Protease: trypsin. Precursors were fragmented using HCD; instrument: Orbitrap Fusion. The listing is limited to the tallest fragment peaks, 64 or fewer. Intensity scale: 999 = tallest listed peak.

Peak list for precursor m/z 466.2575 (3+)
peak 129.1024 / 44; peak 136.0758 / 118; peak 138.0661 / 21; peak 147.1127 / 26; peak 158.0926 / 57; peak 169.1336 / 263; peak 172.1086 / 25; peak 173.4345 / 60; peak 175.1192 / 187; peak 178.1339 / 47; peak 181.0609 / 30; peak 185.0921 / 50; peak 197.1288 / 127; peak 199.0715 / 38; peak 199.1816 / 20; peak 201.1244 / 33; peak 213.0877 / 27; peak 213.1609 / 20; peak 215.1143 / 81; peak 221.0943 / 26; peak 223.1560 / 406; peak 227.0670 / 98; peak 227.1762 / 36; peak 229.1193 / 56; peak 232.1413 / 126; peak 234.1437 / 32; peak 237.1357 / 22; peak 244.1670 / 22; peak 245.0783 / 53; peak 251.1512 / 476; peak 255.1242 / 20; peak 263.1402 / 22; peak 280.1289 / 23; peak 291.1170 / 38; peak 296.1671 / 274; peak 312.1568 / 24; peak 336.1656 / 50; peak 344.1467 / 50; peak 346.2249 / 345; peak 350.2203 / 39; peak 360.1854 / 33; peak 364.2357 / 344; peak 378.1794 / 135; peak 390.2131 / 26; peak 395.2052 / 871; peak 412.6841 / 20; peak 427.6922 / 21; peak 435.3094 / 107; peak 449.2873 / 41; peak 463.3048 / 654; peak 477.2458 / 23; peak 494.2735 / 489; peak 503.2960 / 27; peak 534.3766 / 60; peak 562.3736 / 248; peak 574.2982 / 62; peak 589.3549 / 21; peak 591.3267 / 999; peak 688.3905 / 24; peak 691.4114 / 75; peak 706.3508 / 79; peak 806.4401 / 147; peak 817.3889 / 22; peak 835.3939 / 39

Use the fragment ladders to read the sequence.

For the precursor at m/z 466.2575 in charge state 3+, the neutral mass is 1395.751 Da.

In the y series, reading runs from the C-terminus and begins at water plus a proton (19.018):
y1 175.1192: +156.1014 = R
y2 232.1413: +57.0221 = G
y3 395.2052: +163.0639 = Y
y4 494.2735: +99.0683 = V
y5 591.3267: +97.0532 = P
y6 706.3508: +115.0241 = D
y7 835.3939: +129.0431 = E
Going from the last y ion to the whole peptide (MH+): 561.36 = residues left unassigned

b ladder as read from the N-terminus, with a proton (1.007) as the base:
b2 251.1512: +250.1439 = a mass that would fit H + L/I
b3 364.2357: +113.0845 = L/I
b4 463.3048: +99.0691 = V
b5 562.3736: +99.0688 = V
b6 691.4114: +129.0378 = E
b7 806.4401: +115.0287 = D

Partial sequence: [250.1439]LVVEDPVYGR. Each L may be isoleucine.

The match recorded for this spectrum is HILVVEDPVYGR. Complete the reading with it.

250.1439 = HI (calculated 250.143)
Its calculated mass is 1395.751 Da, and the precursor gives 1395.751.

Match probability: 0.99
Interpreted peaks:
m/z 136.08: imm. Y
m/z 158.09: y1-NH3
m/z 169.13: int. PV-CO
m/z 175.12: y1
m/z 185.09: int. DP-CO
m/z 197.13: int. PV
m/z 199.18: int. IL-CO
m/z 201.12: int. VE-CO
m/z 213.09: int. DP
m/z 213.16: int. LV
m/z 215.11: y2-NH3
m/z 221.09: int. YG
m/z 223.16: a2
m/z 227.07: int. ED-H2O
m/z 227.18: int. IL
m/z 229.12: int. VE
m/z 232.14: y2
m/z 245.08: int. ED
m/z 251.15: b2
m/z 263.14: int. VY
m/z 296.17: y5(2+)
m/z 312.16: int. DPV
m/z 344.15: int. VED
m/z 346.22: b3-H2O
m/z 364.24: b3
m/z 378.18: y3-NH3
m/z 395.21: y3
m/z 435.31: a4
m/z 463.30: b4
m/z 477.25: y4-NH3
m/z 494.27: y4
m/z 534.38: a5
m/z 562.37: b5
m/z 574.30: y5-NH3
m/z 591.33: y5
m/z 691.41: b6
m/z 706.35: y6
m/z 806.44: b7
m/z 817.39: y7-H2O
m/z 835.39: y7